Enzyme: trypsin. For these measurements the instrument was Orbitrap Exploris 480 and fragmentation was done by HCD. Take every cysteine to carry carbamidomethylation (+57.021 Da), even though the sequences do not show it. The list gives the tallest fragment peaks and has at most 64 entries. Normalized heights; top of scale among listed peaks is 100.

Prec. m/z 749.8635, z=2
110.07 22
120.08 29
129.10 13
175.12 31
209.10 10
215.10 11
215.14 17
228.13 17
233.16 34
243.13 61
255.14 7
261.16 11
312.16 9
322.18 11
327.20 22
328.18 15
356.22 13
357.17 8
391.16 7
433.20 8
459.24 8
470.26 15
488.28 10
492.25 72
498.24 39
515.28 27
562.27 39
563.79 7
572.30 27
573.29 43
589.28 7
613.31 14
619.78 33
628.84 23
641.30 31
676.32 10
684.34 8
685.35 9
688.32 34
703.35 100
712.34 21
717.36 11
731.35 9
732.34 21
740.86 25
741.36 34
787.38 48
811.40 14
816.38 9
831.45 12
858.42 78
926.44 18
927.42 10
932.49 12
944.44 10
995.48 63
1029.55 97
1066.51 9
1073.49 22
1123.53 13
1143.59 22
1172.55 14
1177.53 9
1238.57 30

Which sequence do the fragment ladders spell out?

Precursor m/z 749.8635, charge 2+, neutral mass 1497.712 Da.

In the y series, reading runs from the C-terminus and begins at water plus a proton (19.018):
y1 175.12: +156.10 = R
y2 322.18: +147.06 = F
y3 459.24: +137.06 = H
y4 573.29: +114.05 = N
y5 688.32: +115.03 = D
y6 787.38: +99.06 = V
y7 858.42: +71.04 = A
y8 995.48: +137.06 = H
y9 1066.51: +71.03 = A
y10 1123.53: +57.02 = G
y11 1238.57: +115.04 = D
Step from the last y ion to MH+: 260.15 = tentatively F + L/I, order unknown

Here is the b series, read from the N-terminus and starting from a proton (1.007):
b2 261.16: +260.15 = tentatively F + L/I, order unknown
b4 433.20: +172.04 = tentatively D + G, order unknown
b6 641.30: +208.10 = tentatively A + H, order unknown
b7 712.34: +71.04 = A
b8 811.40: +99.06 = V
b9 926.44: +115.04 = D
b11 1177.53: +251.09 = tentatively H + N, order unknown
The gap from the last b ion to the whole peptide (MH+, less water) is 303.18, which corresponds to tentatively F + R, order unknown

Reading, N- to C-terminus: <260.15>DGAHAVDNHFR (unresolved stretches are given as masses).

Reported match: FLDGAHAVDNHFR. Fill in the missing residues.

The gap of 260.15 is FL, calculated 260.152.
Calculated mass 1497.711 Da; observed 1497.712 Da.

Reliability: 99%
Identified fragments: 110.07 = imm(H), 120.08 = imm(F), 175.12 = y1, 209.10 = internal AH, 215.10 = internal VD, 233.16 = a2, 261.16 = b2, 322.18 = y2, 357.17 = internal LDGA, 433.20 = b4, 459.24 = y3, 498.24 = y8²⁺, 562.27 = y10²⁺, 573.29 = y4, 619.78 = y11²⁺, 641.30 = b6, 676.32 = y12²⁺, 684.34 = a7, 688.32 = y5, 712.34 = b7, 740.86 = precursor-H2O²⁺, 741.36 = precursor-NH3²⁺, 787.38 = y6, 811.40 = b8, 858.42 = y7, 926.44 = b9, 995.48 = y8, 1066.51 = y9, 1123.53 = y10, 1177.53 = b11, 1238.57 = y11
Probably co-isolated: LEINPTKPMATQR, 2+, precursor 749.91. Ions: 243.13 = b2, 356.22 = b3, 470.26 = b4, 703.35 = y6, 831.45 = y7, 932.49 = y8, 1029.55 = y9, 1143.59 = y10